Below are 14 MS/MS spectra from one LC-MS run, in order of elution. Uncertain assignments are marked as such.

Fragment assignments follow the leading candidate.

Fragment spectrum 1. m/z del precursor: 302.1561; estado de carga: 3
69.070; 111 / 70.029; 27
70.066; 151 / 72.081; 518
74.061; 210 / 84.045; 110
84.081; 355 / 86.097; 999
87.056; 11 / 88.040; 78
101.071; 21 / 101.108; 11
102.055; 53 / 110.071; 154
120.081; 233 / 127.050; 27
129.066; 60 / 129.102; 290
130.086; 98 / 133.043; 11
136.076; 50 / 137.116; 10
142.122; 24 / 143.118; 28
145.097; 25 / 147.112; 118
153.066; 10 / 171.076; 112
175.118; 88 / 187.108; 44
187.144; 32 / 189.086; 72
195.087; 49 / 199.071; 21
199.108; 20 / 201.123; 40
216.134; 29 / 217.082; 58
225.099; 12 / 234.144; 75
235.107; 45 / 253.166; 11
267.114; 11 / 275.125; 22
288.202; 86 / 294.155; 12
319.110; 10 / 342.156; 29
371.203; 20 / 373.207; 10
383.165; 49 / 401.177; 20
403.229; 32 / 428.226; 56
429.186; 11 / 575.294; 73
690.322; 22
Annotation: 147.112 (y(1) +K); 74.061 (y(1)++); 234.144 (y(2) +S); 371.203 (y(3) +H); 428.226 (y(4) +G); 575.294 (y(5) +F); 690.322 (y(6) +D); 129.102 (y(1)-H2O); 130.086 (y(1)-NH3); 216.134 (y(2)-H2O); 187.144 (a(2)); 189.086 (internal TD-CO); 195.087 (internal GH); 199.071 (internal TD-H2O); 217.082 (internal TD); 225.099 (internal HS); 342.156 (internal FGH); 429.186 (internal FGHS); 84.081 (imm. K-NH3); 86.097 (imm. L/I); 88.040 (imm. D); 101.108 (imm. K); 110.071 (imm. H); 120.081 (imm. F)
Match: ITDFGHSK, 0.99

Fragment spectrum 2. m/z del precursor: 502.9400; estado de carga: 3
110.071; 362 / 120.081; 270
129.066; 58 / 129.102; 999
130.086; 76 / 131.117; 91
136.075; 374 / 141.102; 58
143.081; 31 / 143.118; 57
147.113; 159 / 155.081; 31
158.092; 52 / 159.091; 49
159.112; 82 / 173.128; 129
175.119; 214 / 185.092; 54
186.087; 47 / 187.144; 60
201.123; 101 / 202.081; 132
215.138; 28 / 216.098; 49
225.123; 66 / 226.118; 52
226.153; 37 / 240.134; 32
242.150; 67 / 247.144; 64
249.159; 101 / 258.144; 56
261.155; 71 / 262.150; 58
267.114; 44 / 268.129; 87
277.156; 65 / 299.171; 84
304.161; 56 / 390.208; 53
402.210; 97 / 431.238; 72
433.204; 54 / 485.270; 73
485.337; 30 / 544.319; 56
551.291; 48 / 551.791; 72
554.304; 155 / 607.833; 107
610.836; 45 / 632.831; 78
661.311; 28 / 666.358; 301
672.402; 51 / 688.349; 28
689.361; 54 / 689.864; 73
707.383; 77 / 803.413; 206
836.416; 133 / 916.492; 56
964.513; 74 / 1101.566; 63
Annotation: 175.119 (y(1) +R); 262.150 (y(2) +S); 390.208 (y(3) +Q); 666.358 (y(5) +YL); 803.413 (y(6) +H); 402.210 (y(6)++); 916.492 (y(7) +L); 1101.566 (y(9) +GQ); 551.291 (y(9)++); 607.833 (y(10)++ +L); 689.361 (y(11)++ +Y); 158.092 (y(1)-NH3); 299.171 (internal LGQ); 110.071 (imm. H); 136.075 (imm. Y); 551.791 (y(9)++ isotope); 689.864 (y(11)++ isotope)
Match: KYLGQLHYLQSR as its M+1 isotope, 0.70; else KYLGQ(deam)LHYLQSR, 0.20
The extra dalton could be deamidation or an isotope peak.

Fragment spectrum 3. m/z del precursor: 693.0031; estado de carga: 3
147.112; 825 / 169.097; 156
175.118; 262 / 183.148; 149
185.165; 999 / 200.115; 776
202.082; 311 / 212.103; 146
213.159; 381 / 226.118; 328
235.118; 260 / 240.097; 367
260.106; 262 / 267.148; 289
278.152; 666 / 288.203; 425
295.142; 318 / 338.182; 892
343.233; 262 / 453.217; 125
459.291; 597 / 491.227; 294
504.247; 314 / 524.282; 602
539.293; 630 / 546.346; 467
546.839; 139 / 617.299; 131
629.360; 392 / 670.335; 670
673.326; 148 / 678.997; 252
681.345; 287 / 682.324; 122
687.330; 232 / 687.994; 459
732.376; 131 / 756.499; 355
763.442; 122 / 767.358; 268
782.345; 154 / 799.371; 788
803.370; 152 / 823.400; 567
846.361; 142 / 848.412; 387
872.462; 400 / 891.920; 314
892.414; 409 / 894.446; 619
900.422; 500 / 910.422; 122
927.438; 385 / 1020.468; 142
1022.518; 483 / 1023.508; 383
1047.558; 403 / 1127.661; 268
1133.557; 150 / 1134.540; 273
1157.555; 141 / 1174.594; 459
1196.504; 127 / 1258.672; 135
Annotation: 147.112 (y(1) +K); 278.152 (y(2) +M); 504.247 (y(4) +PE); 823.400 (y(6) +YR); 894.446 (y(7) +A); 1022.518 (y(8) +Q); 200.115 (b(1) +(carb)-R); 539.293 (b(4) +PLE); 670.335 (b(5) +M); 799.371 (b(6) +E); 927.438 (b(7) +Q); 900.422 (b(14)++); 1133.557 (y(9)-NH3); 782.345 (b(6)-NH3); 910.422 (b(7)-NH3); 891.920 (b(14)-NH3++); 687.330 (prec-NH3+++); 491.227 (internal QQAY); 892.414 (b(14)-NH3++ isotope)
Match: (carb)-RPLEMEQQQAYRPEMK, 0.99

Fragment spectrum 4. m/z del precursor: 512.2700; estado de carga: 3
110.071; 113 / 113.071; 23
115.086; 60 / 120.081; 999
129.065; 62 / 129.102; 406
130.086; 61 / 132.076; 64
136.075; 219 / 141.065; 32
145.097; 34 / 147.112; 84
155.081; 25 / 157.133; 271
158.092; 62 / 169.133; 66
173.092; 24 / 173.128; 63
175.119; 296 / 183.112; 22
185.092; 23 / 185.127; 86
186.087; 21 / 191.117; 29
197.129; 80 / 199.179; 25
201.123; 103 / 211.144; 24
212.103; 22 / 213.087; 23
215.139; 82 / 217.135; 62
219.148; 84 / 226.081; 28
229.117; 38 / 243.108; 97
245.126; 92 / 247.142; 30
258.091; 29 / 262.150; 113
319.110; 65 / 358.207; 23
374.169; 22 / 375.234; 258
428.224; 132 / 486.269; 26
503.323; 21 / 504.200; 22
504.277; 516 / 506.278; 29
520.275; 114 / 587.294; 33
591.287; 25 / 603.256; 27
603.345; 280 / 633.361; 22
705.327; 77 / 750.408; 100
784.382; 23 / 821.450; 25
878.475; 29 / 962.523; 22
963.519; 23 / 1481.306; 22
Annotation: 175.119 (y(1) +R); 262.150 (y(2) +S); 375.234 (y(3) +I); 504.277 (y(4) +E); 603.345 (y(5) +V); 750.408 (y(6) +F); 821.450 (y(7) +A); 878.475 (y(8) +G); 185.127 (b(2) +AI); 158.092 (y(1)-NH3); 245.126 (y(2)-NH3); 358.207 (y(3)-NH3); 486.269 (y(4)-H2O); 157.133 (a(2)); 129.065 (internal GA); 173.128 (internal IS-CO); 183.112 (internal IS-H2O); 201.123 (internal IS); 219.148 (internal FV-CO); 229.117 (internal VE); 243.108 (internal NQ); 247.142 (internal FV); 120.081 (imm. F)
Match: AINQQTGAFVEISR as its M+1 isotope, 0.60; else AIN(deam)QQTGAFVEISR, 0.15; else AINQQ(deam)TGAFVEISR, 0.10; else AINQ(deam)QTGAFVEISR, 0.05

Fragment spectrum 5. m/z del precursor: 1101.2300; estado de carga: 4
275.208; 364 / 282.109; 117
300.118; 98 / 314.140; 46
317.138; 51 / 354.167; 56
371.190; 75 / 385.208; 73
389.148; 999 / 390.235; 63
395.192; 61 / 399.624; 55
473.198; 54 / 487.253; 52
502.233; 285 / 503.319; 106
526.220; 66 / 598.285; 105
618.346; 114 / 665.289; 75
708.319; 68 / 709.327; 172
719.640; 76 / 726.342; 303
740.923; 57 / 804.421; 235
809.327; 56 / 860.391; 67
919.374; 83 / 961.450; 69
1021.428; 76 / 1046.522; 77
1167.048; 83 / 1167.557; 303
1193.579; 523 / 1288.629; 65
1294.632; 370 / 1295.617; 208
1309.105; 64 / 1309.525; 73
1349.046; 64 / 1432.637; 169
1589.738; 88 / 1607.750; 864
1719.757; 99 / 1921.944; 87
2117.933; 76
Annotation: 275.208 (y(2) +KK); 390.235 (y(3) +D); 503.319 (y(4) +L); 618.346 (y(5) +D); 804.421 (y(6) +W); 1193.579 (y(9) +PYE); 1294.632 (y(10) +T); 1607.750 (y(13) +PTD); 961.450 (y(16)++ +GQ(deam)Q); 1167.557 (y(20)++); 1432.637 (y(26)++); 389.148 (b(3) +MQE); 502.233 (b(4) +L); 665.289 (b(5) +Y); 1309.525 (b(12)); 1589.738 (y(13)-H2O); 282.109 (internal PDS-H2O); 300.118 (internal PDS); 371.190 (internal QEL)
Match: MQELYGDGKDGDTQTDAGGEPDSLGQ(deam)QPTDTPYEWDLDKK, 0.45; else MQELYGDGKDGDTQTDAGGEPDSLGQQ(deam)PTDTPYEWDLDKK, 0.40; else something unlisted, 0.15
Positional isomers that this scan does not fully resolve.

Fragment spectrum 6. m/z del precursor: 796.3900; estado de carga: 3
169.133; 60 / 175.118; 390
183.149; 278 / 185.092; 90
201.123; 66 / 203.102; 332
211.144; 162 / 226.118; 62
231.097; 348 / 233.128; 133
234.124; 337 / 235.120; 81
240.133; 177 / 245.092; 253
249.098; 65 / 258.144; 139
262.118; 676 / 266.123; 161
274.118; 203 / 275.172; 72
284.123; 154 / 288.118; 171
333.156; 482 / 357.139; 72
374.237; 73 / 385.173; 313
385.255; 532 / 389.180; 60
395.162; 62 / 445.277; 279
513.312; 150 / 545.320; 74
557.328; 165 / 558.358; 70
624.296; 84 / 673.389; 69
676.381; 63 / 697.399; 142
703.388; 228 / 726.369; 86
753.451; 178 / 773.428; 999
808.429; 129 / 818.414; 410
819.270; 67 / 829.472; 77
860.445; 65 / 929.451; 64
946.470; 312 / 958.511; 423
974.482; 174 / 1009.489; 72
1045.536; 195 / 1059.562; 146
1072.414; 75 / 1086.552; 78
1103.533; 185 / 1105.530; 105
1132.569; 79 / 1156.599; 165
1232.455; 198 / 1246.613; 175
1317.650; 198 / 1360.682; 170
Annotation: 175.118 (y(1) +R); 385.255 (y(3) +PL); 513.312 (y(4) +Q); 676.381 (y(5) +Y); 773.428 (y(6) +P); 958.511 (y(8) +GQ); 1045.536 (y(9) +S); 1132.569 (y(10) +S); 1246.613 (y(11) +N); 1317.650 (y(12) +A); 262.118 (b(2) +NF); 333.156 (b(3) +A); 245.092 (b(2)-NH3); 234.124 (a(2)); 183.149 (internal PL-CO); 203.102 (internal ET-CO); 211.144 (internal PL); 226.118 (internal QP); 231.097 (internal ET); 240.133 (internal PAA); 284.123 (internal PGE); 288.118 (internal GET); 385.173 (internal PGET); 389.180 (internal QPY)
Match: NFAPGETPAAIANSSGQPYQPLR as its M+1 isotope, 0.85; else something unlisted, 0.15

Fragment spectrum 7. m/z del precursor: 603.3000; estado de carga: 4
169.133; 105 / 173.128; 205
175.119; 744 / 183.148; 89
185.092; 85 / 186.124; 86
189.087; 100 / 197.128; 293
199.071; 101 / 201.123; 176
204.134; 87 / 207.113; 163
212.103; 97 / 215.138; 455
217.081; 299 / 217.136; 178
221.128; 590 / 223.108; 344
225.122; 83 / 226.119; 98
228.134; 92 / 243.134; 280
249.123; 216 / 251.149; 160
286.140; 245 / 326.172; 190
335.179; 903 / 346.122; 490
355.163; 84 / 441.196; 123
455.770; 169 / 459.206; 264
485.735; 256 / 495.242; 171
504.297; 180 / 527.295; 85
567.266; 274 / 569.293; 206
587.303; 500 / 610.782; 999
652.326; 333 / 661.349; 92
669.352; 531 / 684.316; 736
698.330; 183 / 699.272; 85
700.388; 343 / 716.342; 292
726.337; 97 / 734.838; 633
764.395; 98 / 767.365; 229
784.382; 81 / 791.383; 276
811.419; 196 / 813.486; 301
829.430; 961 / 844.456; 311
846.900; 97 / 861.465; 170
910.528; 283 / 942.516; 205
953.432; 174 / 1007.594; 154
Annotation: 175.119 (y(1) +R); 669.352 (y(6)); 335.179 (y(6)++); 784.382 (y(7) +D); 485.735 (y(8)++ +W); 567.266 (y(9)++ +Y); 610.782 (y(10)++ +S); 684.316 (y(11)++ +F); 734.838 (y(12)++ +T); 791.383 (y(13)++ +I); 587.303 (b(5)); 700.388 (b(6) +I); 829.430 (b(7) +E); 942.516 (b(8) +I); 652.326 (y(6)-NH3); 326.172 (y(6)-H2O++); 953.432 (y(8)-NH3); 846.900 (y(14)-H2O++); 569.293 (b(5)-H2O); 811.419 (b(7)-H2O); 189.087 (internal SE-CO); 197.128 (internal IT-H2O); 199.071 (internal SE-H2O); 215.138 (internal IT); 217.081 (internal SE); 221.128 (internal TF-CO); 225.122 (internal EI-H2O); 243.134 (internal EI); 249.123 (internal TF); 346.122 (internal SEE); 459.206 (internal SEEI)
Match: IKSEEIEITFSYWDGSGHRR, 0.99

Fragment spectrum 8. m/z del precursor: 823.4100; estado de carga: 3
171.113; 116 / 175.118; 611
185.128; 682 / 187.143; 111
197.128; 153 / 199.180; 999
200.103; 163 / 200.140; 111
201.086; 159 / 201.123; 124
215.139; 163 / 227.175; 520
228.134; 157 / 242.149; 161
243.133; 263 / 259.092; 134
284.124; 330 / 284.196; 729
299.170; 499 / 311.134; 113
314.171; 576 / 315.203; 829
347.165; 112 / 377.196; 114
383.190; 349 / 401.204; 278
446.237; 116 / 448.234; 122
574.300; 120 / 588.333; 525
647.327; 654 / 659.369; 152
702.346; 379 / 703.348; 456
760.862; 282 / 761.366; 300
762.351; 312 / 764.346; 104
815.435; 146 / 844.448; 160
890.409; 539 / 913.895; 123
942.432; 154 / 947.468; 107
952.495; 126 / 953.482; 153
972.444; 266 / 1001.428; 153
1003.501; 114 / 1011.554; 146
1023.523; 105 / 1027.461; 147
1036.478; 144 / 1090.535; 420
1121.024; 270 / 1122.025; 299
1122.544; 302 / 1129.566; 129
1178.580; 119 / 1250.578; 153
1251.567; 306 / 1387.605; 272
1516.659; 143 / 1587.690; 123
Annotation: 175.118 (y(1) +R); 377.196 (y(3) +AM); 448.234 (y(4) +A); 647.327 (y(6) +AQ); 762.351 (y(7) +D); 890.409 (y(8) +Q); 1003.501 (y(9) +I); 1090.535 (y(10) +S); 1250.578 (y(11) +C(cam)); 1387.605 (y(12) +H); 1516.659 (y(13) +E); 1587.690 (y(14) +A); 1121.024 (y(20)++); 227.175 (b(2) +IL); 284.196 (b(3) +G); 913.895 (y(16)-NH3++); 1027.461 (y(18)-NH3++); 199.180 (a(2)); 299.170 (internal GLQ)
Match: ILGLQVQQAEHC(cam)SIQDAQAAMR as its M+1 isotope, 0.75; else ILGLQVQ(deam)QAEHC(cam)SIQDAQAAMR, 0.05; else ILGLQVQQ(deam)AEHC(cam)SIQDAQAAMR, 0.05

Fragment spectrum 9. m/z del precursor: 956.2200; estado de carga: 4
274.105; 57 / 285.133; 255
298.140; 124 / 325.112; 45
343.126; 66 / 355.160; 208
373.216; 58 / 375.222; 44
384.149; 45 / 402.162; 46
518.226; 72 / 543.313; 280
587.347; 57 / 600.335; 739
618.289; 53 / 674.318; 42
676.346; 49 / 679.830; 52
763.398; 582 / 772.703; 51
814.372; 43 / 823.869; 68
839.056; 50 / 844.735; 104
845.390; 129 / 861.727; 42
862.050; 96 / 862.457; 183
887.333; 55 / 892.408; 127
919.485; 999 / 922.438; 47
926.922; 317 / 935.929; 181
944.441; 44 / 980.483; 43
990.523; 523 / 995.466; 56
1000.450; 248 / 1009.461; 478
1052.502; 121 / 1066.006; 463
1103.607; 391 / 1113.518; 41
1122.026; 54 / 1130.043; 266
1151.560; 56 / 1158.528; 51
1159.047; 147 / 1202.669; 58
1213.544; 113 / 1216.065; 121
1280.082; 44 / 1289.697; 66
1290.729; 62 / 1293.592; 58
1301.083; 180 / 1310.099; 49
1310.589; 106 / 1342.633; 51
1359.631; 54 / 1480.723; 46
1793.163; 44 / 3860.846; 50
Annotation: 375.222 (y(3) +EVK); 543.313 (y(5) +PA); 600.335 (y(6) +G); 763.398 (y(7) +Y); 862.457 (y(8) +V); 919.485 (y(9) +G); 990.523 (y(10) +A); 1103.607 (y(11) +L); 1202.669 (y(12) +V); 1289.697 (y(13) +S); 285.133 (b(2) +HF); 887.333 (b(7)); 1000.450 (b(8) +L); 1113.518 (b(9) +L); 892.408 (b(16)++); 935.929 (b(17)++ +S); 1009.461 (b(18)++ +F); 1066.006 (b(19)++ +L); 1130.043 (b(20)++ +Q); 1158.528 (b(21)++ +G); 772.703 (b(21)+++); 1216.065 (b(22)++ +D); 844.735 (b(23)+++ +T); 1310.099 (b(24)++ +S); 1359.631 (b(25)++ +V); 944.441 (b(26)+++ +L); 926.922 (b(17)-H2O++); 1301.083 (b(24)-H2O++); 274.105 (internal GDT); 298.140 (internal PAE); 355.160 (internal GPAE); 402.162 (internal QGDT); 1310.589 (b(24)++ isotope)
Match: HFAC(cam)EQNLLSRPDGSASFLQGDTSVLAGVYGPAEVK as its M+1 isotope, 0.90

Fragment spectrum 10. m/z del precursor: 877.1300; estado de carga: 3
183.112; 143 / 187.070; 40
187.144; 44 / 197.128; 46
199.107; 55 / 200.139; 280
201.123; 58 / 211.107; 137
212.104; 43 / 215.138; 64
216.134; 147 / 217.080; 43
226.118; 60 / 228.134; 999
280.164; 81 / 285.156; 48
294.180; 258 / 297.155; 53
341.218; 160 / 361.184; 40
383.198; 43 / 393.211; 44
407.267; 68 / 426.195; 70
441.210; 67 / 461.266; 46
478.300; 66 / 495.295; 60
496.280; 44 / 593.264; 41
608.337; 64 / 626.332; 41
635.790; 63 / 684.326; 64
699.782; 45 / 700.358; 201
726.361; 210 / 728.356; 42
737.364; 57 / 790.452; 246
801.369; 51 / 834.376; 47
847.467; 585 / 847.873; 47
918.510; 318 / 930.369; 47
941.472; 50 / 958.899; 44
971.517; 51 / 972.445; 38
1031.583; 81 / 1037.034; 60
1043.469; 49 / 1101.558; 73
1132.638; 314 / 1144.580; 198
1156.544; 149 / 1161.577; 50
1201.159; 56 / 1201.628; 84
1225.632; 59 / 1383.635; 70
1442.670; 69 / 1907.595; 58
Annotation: 294.180 (y(2) +FK); 407.267 (y(3) +I); 478.300 (y(4) +A); 790.452 (y(7) +PTN); 847.467 (y(8) +G); 918.510 (y(9) +A); 1031.583 (y(10) +L); 1132.638 (y(11) +T); 1144.580 (y(21)++); 228.134 (b(2) +IN); 341.218 (b(3) +I); 728.356 (b(7)); 635.790 (b(11)++); 211.107 (b(2)-NH3); 200.139 (a(2)); 700.358 (a(7)); 183.112 (internal IS-H2O); 187.070 (internal EG); 187.144 (internal IT-CO); 197.128 (internal IT-H2O); 199.107 (internal PT); 201.123 (internal IS); 215.138 (internal IT); 217.080 (internal SE); 226.118 (internal AGP)
Match: INISEGNC(cam)PERIITLAGPTNAIFK as its M+1 isotope, 0.50; else INISEGN(deam)C(cam)PERIITLAGPTNAIFK, 0.40
The extra dalton could be deamidation or an isotope peak.

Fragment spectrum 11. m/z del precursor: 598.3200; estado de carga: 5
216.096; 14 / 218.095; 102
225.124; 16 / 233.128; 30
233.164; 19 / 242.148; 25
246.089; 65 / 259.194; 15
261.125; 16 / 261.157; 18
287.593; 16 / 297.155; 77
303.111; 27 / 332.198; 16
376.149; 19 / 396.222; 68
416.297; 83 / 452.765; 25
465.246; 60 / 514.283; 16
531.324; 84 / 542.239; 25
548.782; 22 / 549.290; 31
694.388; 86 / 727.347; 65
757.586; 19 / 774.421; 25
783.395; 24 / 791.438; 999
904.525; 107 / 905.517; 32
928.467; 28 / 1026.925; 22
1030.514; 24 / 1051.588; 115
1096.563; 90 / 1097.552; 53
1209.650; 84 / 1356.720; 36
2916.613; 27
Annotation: 416.297 (y(3) +LKR); 531.324 (y(4) +D); 694.388 (y(5) +Y); 791.438 (y(6) +P); 396.222 (y(6)++); 904.525 (y(7) +L); 452.765 (y(7)++); 1051.588 (y(8) +F); 246.089 (b(2) +NM); 303.111 (b(3) +G); 727.347 (b(7)); 774.421 (y(6)-NH3); 218.095 (a(2)); 233.128 (internal PY-CO); 233.164 (internal LF-CO); 261.125 (internal PY); 261.157 (internal LF); 297.155 (internal PAQ); 332.198 (internal ALF); 376.149 (internal PYD); 465.246 (internal PAQPA)
Match: NMGKPAQPALSREELEALFLPYDLKR as its M+1 isotope, 0.80; else NMGKPAQ(deam)PALSREELEALFLPYDLKR, 0.10
The extra dalton could be deamidation or an isotope peak.

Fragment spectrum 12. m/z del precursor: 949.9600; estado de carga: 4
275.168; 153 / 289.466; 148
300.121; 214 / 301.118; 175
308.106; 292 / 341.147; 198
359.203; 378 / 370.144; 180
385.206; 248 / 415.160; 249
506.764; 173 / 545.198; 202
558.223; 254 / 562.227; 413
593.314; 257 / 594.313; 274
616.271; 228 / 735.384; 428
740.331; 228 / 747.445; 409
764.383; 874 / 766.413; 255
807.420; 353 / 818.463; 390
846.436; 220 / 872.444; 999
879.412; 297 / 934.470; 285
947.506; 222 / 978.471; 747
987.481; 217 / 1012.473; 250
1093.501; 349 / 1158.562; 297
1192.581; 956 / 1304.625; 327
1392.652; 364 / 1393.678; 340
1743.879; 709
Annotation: 359.203 (y(3) +PSR); 593.314 (y(5) +PH); 764.383 (y(7) +GN); 879.412 (y(8) +D); 978.471 (y(9) +V); 1093.501 (y(10) +D); 1192.581 (y(11) +V); 1743.879 (y(16)); 872.444 (y(16)++); 301.118 (b(3) +DAN); 415.160 (b(4) +N); 562.227 (b(5) +F); 545.198 (b(5)-NH3); 594.313 (y(5) isotope)
Match: DANNFVLDEQTQQAPHLMPPPFLVDVDGNPHPSR as its M+1 isotope, 0.85; else something unlisted, 0.15

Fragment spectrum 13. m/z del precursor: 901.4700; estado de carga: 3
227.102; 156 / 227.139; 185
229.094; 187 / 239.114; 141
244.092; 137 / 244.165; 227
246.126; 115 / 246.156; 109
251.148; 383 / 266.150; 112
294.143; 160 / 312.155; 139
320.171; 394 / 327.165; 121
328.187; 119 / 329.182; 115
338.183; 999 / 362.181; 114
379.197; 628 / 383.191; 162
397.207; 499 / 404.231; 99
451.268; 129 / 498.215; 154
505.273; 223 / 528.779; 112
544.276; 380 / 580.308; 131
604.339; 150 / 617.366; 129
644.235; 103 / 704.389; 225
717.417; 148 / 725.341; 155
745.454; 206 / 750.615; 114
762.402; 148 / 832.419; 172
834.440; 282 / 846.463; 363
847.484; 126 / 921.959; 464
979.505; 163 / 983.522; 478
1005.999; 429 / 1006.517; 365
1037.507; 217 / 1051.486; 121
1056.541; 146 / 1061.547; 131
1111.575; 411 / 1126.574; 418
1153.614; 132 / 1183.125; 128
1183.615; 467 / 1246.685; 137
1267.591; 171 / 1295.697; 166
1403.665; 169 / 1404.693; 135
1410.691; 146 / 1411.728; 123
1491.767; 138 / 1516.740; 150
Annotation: 404.231 (y(3) +TQR); 505.273 (y(4) +T); 604.339 (y(5) +V); 717.417 (y(6) +L); 846.463 (y(7) +E); 983.522 (y(8) +H); 1111.575 (y(9) +Q); 1295.697 (y(11) +AL); 762.402 (y(13)++ +LD); 1061.547 (y(19)++); 338.183 (b(3) +SIH); 451.268 (b(4) +L); 580.308 (b(5) +E); 320.171 (b(3)-H2O)
Match: SIHLEGDGQQLLDALQHELVTTQR as its M+1 isotope, 0.90

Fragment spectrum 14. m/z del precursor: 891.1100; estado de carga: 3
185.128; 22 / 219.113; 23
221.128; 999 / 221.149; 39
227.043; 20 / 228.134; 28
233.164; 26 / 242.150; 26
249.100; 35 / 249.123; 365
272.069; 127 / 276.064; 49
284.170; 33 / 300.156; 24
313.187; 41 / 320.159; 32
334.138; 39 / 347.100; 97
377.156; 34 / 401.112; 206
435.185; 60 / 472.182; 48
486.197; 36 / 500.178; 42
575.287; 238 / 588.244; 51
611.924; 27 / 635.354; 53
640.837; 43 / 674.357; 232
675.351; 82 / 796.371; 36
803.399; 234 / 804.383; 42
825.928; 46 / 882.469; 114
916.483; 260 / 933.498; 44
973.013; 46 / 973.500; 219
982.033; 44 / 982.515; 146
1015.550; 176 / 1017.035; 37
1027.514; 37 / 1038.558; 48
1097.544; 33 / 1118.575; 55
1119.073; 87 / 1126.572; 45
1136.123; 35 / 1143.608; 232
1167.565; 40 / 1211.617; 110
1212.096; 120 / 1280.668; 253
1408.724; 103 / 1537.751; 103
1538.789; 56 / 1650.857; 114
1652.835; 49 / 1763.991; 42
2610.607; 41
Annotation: 575.287 (y(6)); 674.357 (y(7) +V); 803.399 (y(8) +E); 916.483 (y(9) +L); 1015.550 (y(10) +V); 1143.608 (y(11) +Q); 1280.668 (y(12) +H); 640.837 (y(12)++); 1408.724 (y(13) +Q); 1650.857 (y(15) +LE); 825.928 (y(15)++); 882.469 (y(16)++ +L); 982.515 (y(18)++ +Q(deam)A); 1119.073 (y(20)++ +C(cam)I); 1212.096 (y(22)++ +AD); 249.123 (b(2) +TF); 320.159 (b(3) +A); 435.185 (b(4) +D); 1126.572 (y(11)-NH3); 973.500 (y(18)-H2O++); 1167.565 (y(21)-H2O++); 221.128 (a(2)); 185.128 (internal AL); 219.113 (internal FA); 228.134 (internal QV); 276.064 (internal DC(cam)); 334.138 (internal FAD); 347.100 (internal ADC(cam))
Match: TFADC(cam)IQ(deam)ALLEQHQVLEVGGNTAR, 0.60; else TFADC(cam)IQALLEQHQVLEVGGNTAR as its M+1 isotope, 0.35
The extra dalton could be deamidation or an isotope peak.

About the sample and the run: organism=Homo sapiens. Recorded for this sample: material: cultured cells; fraction: HILIC fraction 14. The proteins had been digested by trypsin. Fragmentation technique: HCD.